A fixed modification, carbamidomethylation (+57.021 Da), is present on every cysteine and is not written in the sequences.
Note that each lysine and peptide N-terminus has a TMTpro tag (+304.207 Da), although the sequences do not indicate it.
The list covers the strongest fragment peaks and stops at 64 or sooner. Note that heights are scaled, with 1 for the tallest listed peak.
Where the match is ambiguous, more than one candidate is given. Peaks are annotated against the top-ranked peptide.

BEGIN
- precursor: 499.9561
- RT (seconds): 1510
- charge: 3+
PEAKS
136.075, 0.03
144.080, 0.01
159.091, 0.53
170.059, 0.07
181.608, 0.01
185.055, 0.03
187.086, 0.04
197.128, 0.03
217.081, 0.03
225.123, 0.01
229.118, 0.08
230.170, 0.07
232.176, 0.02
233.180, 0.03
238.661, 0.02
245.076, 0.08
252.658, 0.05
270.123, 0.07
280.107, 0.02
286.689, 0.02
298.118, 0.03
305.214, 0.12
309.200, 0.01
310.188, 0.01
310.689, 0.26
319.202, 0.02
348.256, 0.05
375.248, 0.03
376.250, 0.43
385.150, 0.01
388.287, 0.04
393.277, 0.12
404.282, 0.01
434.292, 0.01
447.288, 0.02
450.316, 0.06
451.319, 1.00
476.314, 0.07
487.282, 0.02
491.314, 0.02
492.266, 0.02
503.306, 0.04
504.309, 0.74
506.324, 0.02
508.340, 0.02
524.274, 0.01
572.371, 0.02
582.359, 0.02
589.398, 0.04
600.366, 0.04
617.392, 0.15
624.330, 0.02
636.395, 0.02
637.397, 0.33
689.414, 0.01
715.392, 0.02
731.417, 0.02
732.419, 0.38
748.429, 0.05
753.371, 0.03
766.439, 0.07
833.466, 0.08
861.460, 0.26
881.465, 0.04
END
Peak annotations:
* 159.091 = imm(W)
* 217.081 = int. DE-CO
* 229.118 = int. LD
* 245.076 = int. DE
* 305.214 = whole tag
* 310.689 = y2-NH3^2
* 319.202 = y2^2
* 348.256 = a1
* 376.250 = b1
* 434.292 = y1-NH3
* 451.319 = y1
* 476.314 = a2
* 487.282 = b2-NH3
* 504.309 = b2
* 589.398 = a3
* 600.366 = b3-NH3
* 617.392 = b3
* 637.397 = y2
* 715.392 = b4-NH3
* 732.419 = b4
* 748.429 = y3-H2O
* 766.439 = y3
* 833.466 = a5
* 861.460 = b5
* 881.465 = y4
Candidate: AQLDEWK - very strong, 99%
Mods: only the fixed ones
Molecular formula: C56[13C]14H110N12[15N]4O19
Calculated monoisotopic mass: 1496.8484 Da
Explained intensity: 81%
Bonds covered: 6 of 6
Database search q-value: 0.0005
From protein: RNA-binding protein 25 (RBM25, P49756)
Protein positions: 167-173

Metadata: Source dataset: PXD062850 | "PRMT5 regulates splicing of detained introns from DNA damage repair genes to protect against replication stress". Species of origin: Homo sapiens. The sample: material: Merkel cell carcinoma cells. The sample was digested using trypsin. The fragmentation method was HCD, and the measurements were made on Orbitrap Eclipse.